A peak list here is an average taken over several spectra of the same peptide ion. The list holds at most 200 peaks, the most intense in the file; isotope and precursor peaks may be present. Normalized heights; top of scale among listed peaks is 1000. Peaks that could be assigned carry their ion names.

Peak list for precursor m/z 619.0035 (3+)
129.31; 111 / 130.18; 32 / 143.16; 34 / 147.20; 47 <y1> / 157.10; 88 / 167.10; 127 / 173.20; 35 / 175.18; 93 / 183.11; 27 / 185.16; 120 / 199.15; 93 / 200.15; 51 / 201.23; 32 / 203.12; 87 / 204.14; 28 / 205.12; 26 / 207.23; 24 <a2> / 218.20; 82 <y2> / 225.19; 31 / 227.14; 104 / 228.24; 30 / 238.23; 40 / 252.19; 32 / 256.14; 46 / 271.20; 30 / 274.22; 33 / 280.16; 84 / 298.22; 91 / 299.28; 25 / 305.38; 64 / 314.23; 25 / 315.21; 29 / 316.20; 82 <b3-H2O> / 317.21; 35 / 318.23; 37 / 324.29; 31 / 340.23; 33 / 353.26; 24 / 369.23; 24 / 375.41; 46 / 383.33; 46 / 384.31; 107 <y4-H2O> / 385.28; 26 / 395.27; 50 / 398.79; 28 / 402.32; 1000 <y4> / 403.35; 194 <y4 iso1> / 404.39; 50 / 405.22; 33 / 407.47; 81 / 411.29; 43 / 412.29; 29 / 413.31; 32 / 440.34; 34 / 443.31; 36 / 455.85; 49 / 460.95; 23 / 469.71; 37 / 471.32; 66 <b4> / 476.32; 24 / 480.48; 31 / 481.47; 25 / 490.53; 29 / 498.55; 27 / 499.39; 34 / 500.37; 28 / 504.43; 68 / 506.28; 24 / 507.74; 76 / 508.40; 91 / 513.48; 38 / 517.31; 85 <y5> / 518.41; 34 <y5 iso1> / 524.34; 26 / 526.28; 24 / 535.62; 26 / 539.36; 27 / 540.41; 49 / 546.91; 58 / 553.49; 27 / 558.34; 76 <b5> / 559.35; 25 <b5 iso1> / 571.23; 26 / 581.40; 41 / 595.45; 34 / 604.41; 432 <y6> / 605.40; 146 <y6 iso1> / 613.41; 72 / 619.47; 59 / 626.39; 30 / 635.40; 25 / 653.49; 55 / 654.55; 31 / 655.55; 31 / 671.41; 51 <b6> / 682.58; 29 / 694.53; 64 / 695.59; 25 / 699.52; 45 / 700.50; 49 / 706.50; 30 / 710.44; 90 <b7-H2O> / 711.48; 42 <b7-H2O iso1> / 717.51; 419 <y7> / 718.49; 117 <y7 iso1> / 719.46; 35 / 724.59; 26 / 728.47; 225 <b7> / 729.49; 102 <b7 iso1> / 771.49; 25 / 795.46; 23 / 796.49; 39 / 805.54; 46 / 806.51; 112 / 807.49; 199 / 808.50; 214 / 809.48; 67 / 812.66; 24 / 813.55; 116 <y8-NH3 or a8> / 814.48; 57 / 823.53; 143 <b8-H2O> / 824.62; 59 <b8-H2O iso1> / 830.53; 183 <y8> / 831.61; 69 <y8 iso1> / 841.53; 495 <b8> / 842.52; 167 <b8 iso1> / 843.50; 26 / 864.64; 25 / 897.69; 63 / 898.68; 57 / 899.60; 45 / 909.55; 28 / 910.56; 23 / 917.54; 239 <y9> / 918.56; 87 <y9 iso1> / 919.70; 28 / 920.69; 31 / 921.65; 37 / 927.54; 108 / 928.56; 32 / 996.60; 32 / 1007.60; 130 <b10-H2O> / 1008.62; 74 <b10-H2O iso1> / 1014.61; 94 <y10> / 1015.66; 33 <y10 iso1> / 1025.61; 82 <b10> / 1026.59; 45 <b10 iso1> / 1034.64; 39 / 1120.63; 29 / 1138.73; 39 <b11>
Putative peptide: FSVHSLGLPSLLSDPSAK, 99%
Monoisotopic mass: 1853.9887 Da; Explained intensity: 51%; Cleavages seen: 13 of 17; Order taken from the database: F1-H4, P15-S16

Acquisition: Sampled organism(s): Zea mays. Peptides were fragmented with HCD. Fragment tolerance: 0.5 m/z.